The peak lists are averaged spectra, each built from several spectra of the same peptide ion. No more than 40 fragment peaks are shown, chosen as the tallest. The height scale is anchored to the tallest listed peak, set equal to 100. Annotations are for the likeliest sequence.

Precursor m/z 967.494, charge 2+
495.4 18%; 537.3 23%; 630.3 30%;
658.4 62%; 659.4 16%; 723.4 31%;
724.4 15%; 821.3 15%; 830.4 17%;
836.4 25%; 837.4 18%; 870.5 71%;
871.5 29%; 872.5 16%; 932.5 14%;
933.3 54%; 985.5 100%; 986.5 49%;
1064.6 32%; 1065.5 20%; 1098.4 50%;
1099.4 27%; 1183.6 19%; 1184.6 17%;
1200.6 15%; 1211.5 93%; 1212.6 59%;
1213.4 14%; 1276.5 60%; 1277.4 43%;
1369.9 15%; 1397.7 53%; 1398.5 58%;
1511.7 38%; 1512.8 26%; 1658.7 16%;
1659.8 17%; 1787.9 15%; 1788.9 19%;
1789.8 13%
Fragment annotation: [(537.3, "y4"), (723.4, "y5 +W"), (836.4, "y6 +L"), (1064.6, "y8 +DI"), (1276.5, "y10 +PD"), (495.4, "b5"), (658.4, "b6 +Y"), (870.5, "b8 +PD"), (985.5, "b9 +D"), (1397.7, "b12 +ILW"), (1511.7, "b13 +N"), (1787.9, "b15 +FE"), (932.5, "y7-NH3"), (659.4, "b6 13C"), (724.4, "y5 13C"), (837.4, "y6 13C"), (871.5, "b8 13C"), (986.5, "b9 13C"), (1065.5, "y8 13C"), (1277.4, "y10 13C"), (1398.5, "b12 13C"), (1512.8, "b13 13C"), (1788.9, "b15 13C")]
Match: GRAPLYPDDILWNFEK (confidence 99%)
Modified residues: none
Molecular formula: C91H132N22O25
Monoisotopic mass: 1932.9734 Da
Species: Escherichia coli
Residues whose order the peaks leave open: G1-L5, P7-D8, F14-E15

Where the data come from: Sample organism: Escherichia coli. Acquired with CID fragmentation. Fragment tolerance: 0.5 m/z.